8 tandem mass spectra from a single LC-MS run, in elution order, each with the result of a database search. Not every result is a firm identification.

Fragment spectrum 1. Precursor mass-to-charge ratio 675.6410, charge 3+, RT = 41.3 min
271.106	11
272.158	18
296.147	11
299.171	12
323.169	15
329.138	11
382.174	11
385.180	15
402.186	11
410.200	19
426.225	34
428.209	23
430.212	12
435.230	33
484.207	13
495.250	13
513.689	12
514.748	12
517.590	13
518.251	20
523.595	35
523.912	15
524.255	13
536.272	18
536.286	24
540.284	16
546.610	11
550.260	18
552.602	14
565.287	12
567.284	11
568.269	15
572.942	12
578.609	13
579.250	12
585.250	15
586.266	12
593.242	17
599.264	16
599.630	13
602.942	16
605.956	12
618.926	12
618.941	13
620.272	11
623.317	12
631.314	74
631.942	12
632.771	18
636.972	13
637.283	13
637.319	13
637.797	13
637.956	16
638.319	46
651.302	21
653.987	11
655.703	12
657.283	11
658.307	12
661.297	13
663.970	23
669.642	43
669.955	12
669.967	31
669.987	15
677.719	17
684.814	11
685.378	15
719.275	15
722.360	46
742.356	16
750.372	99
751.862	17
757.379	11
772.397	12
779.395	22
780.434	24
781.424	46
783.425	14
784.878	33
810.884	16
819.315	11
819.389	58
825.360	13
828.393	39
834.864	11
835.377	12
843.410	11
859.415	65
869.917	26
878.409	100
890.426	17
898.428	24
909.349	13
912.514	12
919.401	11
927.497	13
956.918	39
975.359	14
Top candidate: LGTSS[Phospho]PNTSQIHWTPYR (prob. 0.70)
Annotated peaks:
- 272.158: b3
- 428.209: b5-H3PO4
- 430.212: y6(2+)
- 435.230: y3
- 536.286: y4
- 565.287: internal QIHW
- 618.941: y15(3+)
- 669.642: parent-H2O(3+)
- 669.967: parent-NH3(3+)
- 719.275: b7-H2O
- 722.360: y5
- 750.372: y12(2+)
- 784.878: y13-H3PO4(2+)
- 825.360: y13-NH3(2+)
- 828.393: y14-H3PO4(2+)
- 835.377: b15-H2O(2+)
- 859.415: y6
- 919.401: y15-NH3(2+)

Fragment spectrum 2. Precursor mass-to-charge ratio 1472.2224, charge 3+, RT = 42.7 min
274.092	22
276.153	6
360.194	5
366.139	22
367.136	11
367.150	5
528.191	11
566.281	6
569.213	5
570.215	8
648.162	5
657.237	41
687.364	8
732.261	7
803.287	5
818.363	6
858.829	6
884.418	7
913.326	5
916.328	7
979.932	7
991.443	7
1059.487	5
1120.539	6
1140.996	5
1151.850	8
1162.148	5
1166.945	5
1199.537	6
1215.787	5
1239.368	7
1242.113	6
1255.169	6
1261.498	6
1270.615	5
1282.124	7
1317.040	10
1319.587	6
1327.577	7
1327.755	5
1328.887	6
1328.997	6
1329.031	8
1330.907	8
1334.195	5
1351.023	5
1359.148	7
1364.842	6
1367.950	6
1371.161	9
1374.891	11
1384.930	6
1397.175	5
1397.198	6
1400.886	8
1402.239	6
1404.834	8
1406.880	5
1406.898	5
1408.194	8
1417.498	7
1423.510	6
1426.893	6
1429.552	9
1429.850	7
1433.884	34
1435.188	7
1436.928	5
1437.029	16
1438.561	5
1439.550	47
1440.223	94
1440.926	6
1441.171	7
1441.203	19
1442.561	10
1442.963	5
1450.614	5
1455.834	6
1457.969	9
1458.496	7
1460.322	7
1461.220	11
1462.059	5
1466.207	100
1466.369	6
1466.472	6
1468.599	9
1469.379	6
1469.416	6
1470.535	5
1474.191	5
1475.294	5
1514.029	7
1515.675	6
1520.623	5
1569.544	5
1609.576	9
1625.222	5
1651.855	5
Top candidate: EPIPEEQEMDFRPVDEGEEC[Carbamidomethyl]S[Phospho]DS[Phospho]EGS[Phospho]HNEEAKEPDK (prob. 0.30)
Annotated peaks:
- 566.281: b5
- 687.364: y6
- 916.328: y15(2+)
- 991.443: b17-NH3(2+)
- 1059.487: y9
- 1327.577: b11-H2O
- 1359.148: y33(3+)
- 1439.550: parent-H3PO4(3+)
- 1466.207: parent-H2O(3+)

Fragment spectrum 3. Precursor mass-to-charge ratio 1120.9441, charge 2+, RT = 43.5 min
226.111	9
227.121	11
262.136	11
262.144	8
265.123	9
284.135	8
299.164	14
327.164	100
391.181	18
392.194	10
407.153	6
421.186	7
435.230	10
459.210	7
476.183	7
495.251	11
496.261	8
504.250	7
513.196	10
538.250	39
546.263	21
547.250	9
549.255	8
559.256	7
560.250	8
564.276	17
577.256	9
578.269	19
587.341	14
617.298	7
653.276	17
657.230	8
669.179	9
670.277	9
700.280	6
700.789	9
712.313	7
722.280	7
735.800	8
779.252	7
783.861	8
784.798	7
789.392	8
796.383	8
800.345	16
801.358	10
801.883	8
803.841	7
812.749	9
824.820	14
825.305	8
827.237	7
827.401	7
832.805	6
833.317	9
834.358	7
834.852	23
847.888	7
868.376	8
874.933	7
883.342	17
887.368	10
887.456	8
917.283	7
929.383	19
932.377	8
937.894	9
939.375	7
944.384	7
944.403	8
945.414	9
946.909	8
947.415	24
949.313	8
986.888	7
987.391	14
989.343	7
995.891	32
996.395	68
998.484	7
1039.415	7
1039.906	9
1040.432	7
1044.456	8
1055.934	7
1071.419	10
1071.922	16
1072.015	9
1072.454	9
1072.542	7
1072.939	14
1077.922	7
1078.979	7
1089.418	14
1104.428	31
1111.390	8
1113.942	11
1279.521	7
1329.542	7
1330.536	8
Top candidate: SYPQTPAS[Phospho]PQC[Carbamidomethyl]GSFDFEDK (prob. 0.80); else SYPQT[Phospho]PASPQC[Carbamidomethyl]GSFDFEDK (prob. 0.20)
Too few site-determining ions to place the modification firmly.
Annotated peaks (best match):
- 262.136: y2
- 327.164: internal PQT
- 391.181: y3
- 407.153: internal GSFD
- 495.251: internal PQTPA
- 538.250: y4
- 559.256: b5-H2O
- 577.256: b5
- 653.276: y5
- 800.345: y6
- 832.805: y14(2+)
- 834.358: y15-H3PO4(2+)
- 883.342: y15(2+)
- 887.368: y7
- 944.403: y8
- 945.414: y8 isotope
- 946.909: y17-H3PO4(2+)
- 986.888: y17-H2O(2+)
- 987.391: y17-NH3(2+)
- 995.891: y17(2+)
- 996.395: y17(2+) isotope
- 1104.428: y9
- 1329.542: y11
- 1330.536: y11 isotope

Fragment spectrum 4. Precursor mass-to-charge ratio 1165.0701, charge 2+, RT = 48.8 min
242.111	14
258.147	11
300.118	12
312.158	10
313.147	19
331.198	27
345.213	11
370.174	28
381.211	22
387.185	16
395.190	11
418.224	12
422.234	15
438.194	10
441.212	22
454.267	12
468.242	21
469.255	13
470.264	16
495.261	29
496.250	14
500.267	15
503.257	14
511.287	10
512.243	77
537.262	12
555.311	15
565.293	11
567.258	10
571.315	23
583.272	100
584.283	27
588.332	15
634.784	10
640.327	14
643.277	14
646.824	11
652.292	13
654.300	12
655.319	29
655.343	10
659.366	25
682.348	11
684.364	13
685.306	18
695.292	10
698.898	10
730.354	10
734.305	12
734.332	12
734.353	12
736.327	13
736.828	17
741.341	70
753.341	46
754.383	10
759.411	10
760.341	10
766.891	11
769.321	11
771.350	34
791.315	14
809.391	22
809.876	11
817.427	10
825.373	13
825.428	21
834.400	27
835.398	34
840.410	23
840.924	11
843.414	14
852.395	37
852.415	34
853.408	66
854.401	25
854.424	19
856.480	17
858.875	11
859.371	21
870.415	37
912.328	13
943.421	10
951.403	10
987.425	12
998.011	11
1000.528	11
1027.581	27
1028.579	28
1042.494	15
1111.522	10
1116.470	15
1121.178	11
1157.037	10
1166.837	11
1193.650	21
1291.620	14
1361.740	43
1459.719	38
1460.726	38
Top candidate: DPSPVSSTVPAPS[Phospho]PLSAAAVSPSK (prob. 0.95)
Mass error: +0.3 ppm
Annotated peaks:
- 300.118: b3
- 331.198: y3
- 381.211: internal PSPV
- 418.224: y4
- 468.242: a5
- 496.250: b5
- 500.267: y5-NH3
- 511.287: internal PLSAAA
- 571.315: y6-NH3
- 583.272: b6
- 588.332: y6
- 652.292: b7-H2O
- 659.366: y7
- 730.354: y15(2+)
- 753.341: b8-H2O
- 771.350: b8
- 817.427: y9
- 852.415: b9-H2O
- 870.415: b9
- 1027.581: y11
- 1028.579: y11 isotope
- 1193.650: y13-H3PO4
- 1291.620: y13
- 1361.740: y15-H3PO4
- 1459.719: y15
- 1460.726: y15 isotope

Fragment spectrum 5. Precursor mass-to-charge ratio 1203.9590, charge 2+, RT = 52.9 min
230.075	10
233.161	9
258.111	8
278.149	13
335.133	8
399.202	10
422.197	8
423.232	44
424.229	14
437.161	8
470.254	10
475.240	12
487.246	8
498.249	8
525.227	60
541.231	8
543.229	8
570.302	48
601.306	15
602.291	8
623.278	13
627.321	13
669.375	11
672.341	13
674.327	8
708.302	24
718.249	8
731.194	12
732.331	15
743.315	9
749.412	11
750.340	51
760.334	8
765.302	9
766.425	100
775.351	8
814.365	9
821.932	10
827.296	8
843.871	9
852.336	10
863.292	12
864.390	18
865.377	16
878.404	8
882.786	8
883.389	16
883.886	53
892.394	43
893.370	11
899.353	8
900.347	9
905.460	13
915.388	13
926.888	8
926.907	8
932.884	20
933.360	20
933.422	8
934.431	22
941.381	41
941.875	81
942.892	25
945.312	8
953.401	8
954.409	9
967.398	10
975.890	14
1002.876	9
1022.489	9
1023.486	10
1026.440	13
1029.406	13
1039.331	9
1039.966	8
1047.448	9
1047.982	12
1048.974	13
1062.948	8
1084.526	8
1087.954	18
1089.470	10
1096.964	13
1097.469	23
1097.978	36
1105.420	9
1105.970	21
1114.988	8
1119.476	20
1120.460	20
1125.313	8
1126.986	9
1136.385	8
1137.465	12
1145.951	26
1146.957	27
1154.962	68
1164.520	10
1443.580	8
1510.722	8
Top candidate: GTEAS[Phospho]PPQNNS[Phospho]GSSS[Phospho]PVFTFR (prob. 0.35); else GTEAS[Phospho]PPQNNSGS[Phospho]SS[Phospho]PVFTFR (prob. 0.10); else GTEAS[Phospho]PPQNNSGSS[Phospho]S[Phospho]PVFTFR (prob. 0.05)
Too few site-determining ions to place the modification firmly.
Annotated peaks (best match):
- 423.232: y3
- 525.227: b6-H3PO4
- 570.302: y4
- 669.375: y5
- 750.340: b8-H3PO4
- 766.425: y6
- 843.871: y15-H3PO4(2+)
- 864.390: b9-H3PO4
- 892.394: y16-H3PO4(2+)
- 933.422: y7
- 941.381: y16(2+)
- 941.875: y16(2+) isotope
- 975.890: y17-H3PO4(2+)
- 1089.470: y9-H2O
- 1154.962: parent-H3PO4(2+)
- 1164.520: y10

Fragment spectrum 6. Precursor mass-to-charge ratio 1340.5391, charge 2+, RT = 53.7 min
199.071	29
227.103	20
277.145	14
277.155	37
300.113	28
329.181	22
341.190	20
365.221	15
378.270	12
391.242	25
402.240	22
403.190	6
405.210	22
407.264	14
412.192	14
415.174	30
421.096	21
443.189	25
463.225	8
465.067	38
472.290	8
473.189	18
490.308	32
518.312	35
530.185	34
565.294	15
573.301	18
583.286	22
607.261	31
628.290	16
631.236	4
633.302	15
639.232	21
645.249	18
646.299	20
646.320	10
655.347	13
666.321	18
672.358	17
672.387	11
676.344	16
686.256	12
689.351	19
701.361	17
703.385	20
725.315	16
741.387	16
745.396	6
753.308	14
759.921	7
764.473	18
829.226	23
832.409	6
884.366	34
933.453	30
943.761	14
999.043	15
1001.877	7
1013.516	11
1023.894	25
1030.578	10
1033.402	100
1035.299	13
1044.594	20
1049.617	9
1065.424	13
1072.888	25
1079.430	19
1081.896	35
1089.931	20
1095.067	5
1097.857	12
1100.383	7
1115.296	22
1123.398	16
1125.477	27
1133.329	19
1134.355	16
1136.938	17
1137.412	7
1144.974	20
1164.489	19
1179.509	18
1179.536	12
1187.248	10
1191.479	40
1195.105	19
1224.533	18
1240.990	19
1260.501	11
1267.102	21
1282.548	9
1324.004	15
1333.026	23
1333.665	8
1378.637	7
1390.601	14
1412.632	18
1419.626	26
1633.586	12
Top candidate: LYLQPGMEDGS[Phospho]DDMDTSVEDIGGR (prob. 0.90)
Mass error: -3.0 ppm
Annotated peaks:
- 277.155: b2
- 402.240: y4
- 628.290: y6-H2O
- 646.320: y6
- 655.347: b6-NH3
- 672.358: b6
- 745.396: y7
- 832.409: y8
- 933.453: y9
- 1072.888: y20-H2O(2+)
- 1081.896: y20(2+)
- 1136.938: y21-H2O(2+)
- 1137.412: y21-NH3(2+)
- 1179.536: y11
- 1633.586: y15

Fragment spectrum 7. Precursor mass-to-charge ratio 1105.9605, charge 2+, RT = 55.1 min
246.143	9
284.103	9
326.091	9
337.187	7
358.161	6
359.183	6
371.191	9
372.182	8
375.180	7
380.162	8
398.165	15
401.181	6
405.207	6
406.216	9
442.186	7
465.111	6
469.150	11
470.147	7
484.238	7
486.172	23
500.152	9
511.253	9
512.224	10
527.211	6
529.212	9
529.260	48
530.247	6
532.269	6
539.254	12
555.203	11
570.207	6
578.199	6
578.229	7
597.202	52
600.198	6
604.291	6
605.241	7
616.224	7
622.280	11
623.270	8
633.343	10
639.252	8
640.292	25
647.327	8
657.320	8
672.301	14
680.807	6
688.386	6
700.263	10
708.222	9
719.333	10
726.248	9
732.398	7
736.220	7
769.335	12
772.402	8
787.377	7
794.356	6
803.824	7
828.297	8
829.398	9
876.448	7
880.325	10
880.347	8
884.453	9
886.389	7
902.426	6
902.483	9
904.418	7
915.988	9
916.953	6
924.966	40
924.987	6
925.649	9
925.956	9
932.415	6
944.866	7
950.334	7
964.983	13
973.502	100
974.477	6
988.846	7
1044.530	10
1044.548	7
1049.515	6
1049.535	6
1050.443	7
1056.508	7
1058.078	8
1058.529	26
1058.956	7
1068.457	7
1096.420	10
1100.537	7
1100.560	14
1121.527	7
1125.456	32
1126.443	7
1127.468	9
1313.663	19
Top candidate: LEDYFTSTEPQY[Phospho]QPGENL (prob. 0.65); else LEDYFTST[Phospho]EPQYQPGENL (prob. 0.10)
Too few site-determining ions to place the modification firmly.
Annotated peaks (best match):
- 246.143: y2
- 358.161: b3
- 375.180: y3
- 511.253: y5-H2O
- 529.260: y5
- 640.292: y6-NH3
- 657.320: y6
- 769.335: b6
- 1068.457: b9-H2O
- 1125.456: y9

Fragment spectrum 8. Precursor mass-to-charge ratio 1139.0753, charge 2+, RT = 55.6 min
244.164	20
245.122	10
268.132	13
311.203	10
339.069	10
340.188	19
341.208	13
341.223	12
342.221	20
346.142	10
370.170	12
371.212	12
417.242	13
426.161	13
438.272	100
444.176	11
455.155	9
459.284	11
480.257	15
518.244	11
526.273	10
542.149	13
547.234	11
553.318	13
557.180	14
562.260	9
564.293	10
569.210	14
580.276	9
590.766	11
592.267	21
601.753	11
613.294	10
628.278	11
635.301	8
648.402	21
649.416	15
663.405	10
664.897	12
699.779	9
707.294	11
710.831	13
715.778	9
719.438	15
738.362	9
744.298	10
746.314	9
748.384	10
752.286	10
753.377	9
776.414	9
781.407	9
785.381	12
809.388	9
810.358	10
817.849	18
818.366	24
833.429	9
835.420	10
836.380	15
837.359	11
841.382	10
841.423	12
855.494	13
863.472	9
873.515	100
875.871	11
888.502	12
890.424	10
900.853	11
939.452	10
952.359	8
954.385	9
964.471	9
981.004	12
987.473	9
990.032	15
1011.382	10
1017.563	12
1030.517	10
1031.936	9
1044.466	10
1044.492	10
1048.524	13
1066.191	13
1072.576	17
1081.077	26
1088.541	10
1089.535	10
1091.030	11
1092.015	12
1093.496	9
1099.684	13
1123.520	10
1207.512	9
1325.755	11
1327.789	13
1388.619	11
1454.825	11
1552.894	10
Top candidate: LATGDTS[Phospho]PEPELLPGAPLPPPK (prob. 0.80); else LATGDT[Phospho]SPEPELLPGAPLPPPK (prob. 0.10)
Too few site-determining ions to place the modification firmly.
Annotated peaks (best match):
- 244.164: y2
- 340.188: internal PEL
- 341.223: y3
- 438.272: y4
- 648.402: y6
- 663.405: y13(2+)
- 719.438: y7
- 873.515: y9
- 952.359: b9
- 987.473: y19-H2O(2+)
- 1099.684: y11
- 1454.825: y14

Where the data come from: Species: Homo sapiens. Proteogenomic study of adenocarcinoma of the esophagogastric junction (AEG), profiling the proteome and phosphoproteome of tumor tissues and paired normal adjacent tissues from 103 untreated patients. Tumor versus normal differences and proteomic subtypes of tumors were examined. The peptides come from proteins digested with trypsin. Measurements were performed with autoflex as the instrument.